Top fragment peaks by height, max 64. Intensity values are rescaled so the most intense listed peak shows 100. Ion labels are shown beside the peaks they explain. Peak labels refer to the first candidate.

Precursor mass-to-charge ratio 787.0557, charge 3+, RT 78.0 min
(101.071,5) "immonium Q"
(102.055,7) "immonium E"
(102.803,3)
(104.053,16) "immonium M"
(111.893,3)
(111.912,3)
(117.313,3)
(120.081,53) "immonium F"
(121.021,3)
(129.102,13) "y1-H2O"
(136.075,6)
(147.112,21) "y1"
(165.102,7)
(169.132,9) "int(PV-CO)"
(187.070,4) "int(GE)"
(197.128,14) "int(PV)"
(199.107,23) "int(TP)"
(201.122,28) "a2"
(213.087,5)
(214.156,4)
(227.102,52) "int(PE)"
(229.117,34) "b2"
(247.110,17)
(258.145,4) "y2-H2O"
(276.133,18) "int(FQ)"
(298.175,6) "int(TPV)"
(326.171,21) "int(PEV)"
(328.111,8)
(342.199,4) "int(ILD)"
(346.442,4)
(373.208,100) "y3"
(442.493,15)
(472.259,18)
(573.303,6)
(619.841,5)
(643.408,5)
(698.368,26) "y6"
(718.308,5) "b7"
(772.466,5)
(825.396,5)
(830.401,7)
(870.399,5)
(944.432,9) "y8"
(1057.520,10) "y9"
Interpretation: VEMAGETPVFQILDMPEVPEK
P(correct): 90%
Also possible: none
Modifications: none
Molecular formula: C105H167N23O34S2
Matched intensity: 78%
Bond coverage: 7 of 20
Protein match: Tyrosine-protein kinase G-rich domain-containing protein (HMPREF9195_00263, A0AA87NMZ6)
Protein positions: 263-283
Order not shown by the fragments: V1-E2, M3-T7, P8-I12, D14-M15, P16-V18, P19-E20

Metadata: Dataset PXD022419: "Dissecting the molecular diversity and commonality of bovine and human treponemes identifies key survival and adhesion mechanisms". The sample: material: cell pellet. Cleavage enzyme: trypsin. The spectra were recorded on Q Exactive.